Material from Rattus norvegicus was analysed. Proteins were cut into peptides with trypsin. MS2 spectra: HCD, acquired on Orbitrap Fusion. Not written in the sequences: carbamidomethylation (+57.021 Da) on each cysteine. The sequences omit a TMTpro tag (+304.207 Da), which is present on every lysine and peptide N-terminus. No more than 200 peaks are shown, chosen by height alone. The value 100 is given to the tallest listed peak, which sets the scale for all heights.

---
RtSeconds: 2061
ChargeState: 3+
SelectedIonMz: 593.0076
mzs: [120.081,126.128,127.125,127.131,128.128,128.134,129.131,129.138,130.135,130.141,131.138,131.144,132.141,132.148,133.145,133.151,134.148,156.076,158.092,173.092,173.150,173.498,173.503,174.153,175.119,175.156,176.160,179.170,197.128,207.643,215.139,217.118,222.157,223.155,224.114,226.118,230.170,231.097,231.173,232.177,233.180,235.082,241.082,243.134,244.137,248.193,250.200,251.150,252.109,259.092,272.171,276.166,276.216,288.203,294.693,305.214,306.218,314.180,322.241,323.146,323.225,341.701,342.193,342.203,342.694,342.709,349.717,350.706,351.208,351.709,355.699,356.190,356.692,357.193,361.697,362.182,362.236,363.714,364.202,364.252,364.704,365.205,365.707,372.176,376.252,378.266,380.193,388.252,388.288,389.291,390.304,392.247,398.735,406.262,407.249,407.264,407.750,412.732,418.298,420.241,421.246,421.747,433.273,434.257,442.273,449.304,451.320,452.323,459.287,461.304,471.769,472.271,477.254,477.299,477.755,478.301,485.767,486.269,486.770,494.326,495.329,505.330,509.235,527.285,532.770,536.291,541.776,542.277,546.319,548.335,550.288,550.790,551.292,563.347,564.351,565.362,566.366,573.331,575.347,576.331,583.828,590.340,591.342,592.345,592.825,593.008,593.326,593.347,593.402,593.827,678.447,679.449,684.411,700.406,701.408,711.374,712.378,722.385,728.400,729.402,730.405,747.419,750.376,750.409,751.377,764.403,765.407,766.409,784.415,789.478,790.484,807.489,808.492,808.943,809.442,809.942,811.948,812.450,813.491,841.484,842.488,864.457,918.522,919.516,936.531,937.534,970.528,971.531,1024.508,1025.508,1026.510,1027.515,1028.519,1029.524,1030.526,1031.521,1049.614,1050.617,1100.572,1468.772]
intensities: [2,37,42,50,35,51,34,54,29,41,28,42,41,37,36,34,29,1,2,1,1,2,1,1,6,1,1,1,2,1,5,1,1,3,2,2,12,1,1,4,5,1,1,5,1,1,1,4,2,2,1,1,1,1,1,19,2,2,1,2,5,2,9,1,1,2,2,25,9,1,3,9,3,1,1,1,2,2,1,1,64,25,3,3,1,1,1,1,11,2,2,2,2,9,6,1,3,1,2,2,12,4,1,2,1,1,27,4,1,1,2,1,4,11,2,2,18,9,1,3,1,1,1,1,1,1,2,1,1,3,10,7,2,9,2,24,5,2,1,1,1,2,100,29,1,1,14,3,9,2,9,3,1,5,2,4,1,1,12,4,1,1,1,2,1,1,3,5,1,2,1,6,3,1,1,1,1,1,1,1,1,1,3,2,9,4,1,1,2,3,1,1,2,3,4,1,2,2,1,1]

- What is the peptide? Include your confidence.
  - TANHLEELNK 99%

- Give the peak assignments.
  591.342 = b3, 364.704 = b4++, 129.138 = reporter ion, 128.134 = reporter ion, 127.131 = reporter ion, 127.125 = reporter ion, 131.144 = reporter ion, 130.141 = reporter ion, 132.141 = reporter ion, 126.128 = reporter ion, 132.148 = reporter ion, 133.145 = reporter ion, 128.128 = reporter ion, 133.151 = reporter ion, 129.131 = reporter ion, 592.345 = b3 13C, 134.148 = reporter ion, 130.135 = reporter ion, 131.138 = reporter ion, 451.320 = y1, 365.205 = b4++ 13C, 565.362 = y2, 305.214 = whole tag, 485.767 = b6++, 421.246 = b5++, 728.400 = b4, 477.299 = b2, 550.288 = b7++, 406.262 = b1, 936.531 = y5, 563.347 = a3, 486.269 = b6++ 13C, 356.190 = b4-NH3++, 678.447 = y3, 550.790 = b7++ 13C, 807.489 = y4, 700.406 = a4, 566.366 = y2 13C, 243.134 = int. LE, 215.139 = int. LE-CO, 729.402 = b4 13C, 421.747 = b5++ 13C, 937.534 = y5 13C, 251.150 = int. HL, 452.323 = y1 13C, 477.254 = b6-NH3++, 711.374 = b4-NH3, 365.707 = b4++ 13C2, 372.176 = int. LEE, 548.335 = y2-NH3, 679.449 = y3 13C, 808.492 = y4 13C, 223.155 = int. HL-CO, 355.699 = b4-H2O++, 356.692 = b4-NH3++ 13C, 918.522 = y5-H2O, 789.478 = y4-H2O, 478.301 = b2 13C, 477.755 = b6-NH3++ 13C, 541.776 = b7-NH3++, 1049.614 = y6, 564.351 = a3 13C, 252.109 = int. NH, 306.218 = whole tag 13C, 701.408 = a4 13C, 551.292 = b7++ 13C2, 1050.617 = y6 13C, 224.114 = int. NH-CO, 259.092 = int. EE, 323.146 = int. ANH, 573.331 = b3-H2O, 486.770 = b6++ 13C2, 362.182 = int. HLE-H2O, 841.484 = b5, 542.277 = b7-NH3++ 13C, 231.097 = int. EE-CO, 509.235 = int. HLEE, 449.304 = a2, 712.378 = b4-NH3 13C, 241.082 = int. EE-H2O, 380.193 = int. HLE, 378.266 = a1, 842.488 = b5 13C, 459.287 = b2-H2O, 412.732 = b5-NH3++, 407.264 = b1 13C, 244.137 = int. LE 13C, 790.484 = y4-H2O 13C, 730.405 = b4 13C2, 357.193 = b4-NH3++ 13C2, 813.491 = a5, 593.008 = parent+++, 970.528 = b6

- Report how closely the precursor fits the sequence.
  Theoretical m/z 593.0082; mass error -1.0 ppm.

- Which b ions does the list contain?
  b1, b2, b3, b4, b5, b6 and b7.